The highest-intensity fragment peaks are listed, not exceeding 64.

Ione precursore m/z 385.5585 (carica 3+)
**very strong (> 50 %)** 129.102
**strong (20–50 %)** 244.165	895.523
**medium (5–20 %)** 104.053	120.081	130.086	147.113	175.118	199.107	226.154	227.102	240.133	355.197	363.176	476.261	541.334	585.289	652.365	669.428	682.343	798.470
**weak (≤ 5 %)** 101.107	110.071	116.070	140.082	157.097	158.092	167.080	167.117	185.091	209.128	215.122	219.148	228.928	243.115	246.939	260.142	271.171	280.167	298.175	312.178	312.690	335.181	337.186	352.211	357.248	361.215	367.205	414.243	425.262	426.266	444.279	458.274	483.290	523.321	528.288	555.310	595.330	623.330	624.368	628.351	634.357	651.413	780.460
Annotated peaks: 147.113: y1, 244.165: y2, 357.248: y3, 444.279: y4, 541.334: y5, 271.171: y5++, 669.428: y6, 798.470: y7, 895.523: y8, 260.142: b2, 129.102: y1-H2O, 130.086: y1-NH3, 226.154: y2-H2O, 426.266: y4-H2O, 523.321: y5-H2O, 651.413: y6-H2O, 780.460: y7-H2O, 243.115: b2-NH3, 280.167: internal PSL-H2O, 298.175: internal PSL, 337.186: internal KPE-H2O, 355.197: internal KPE, 483.290: internal KPEK, 652.365: internal PEKPSL, 101.107: K immonium, 104.053: M immonium
Peptide candidates:
1. MKPEKPSLPK, firm
Modifications: none
Chemical formula: C52H91N13O14S
Calculated monoisotopic mass: 1153.6529 Da
Bond coverage: 8 of 9
Precursor neutral mass: 1153.654 Da

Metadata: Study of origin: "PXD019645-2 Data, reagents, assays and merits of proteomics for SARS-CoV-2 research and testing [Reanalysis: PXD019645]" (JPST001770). The digestion used trypsin. The instrument was Orbitrap Fusion Lumos.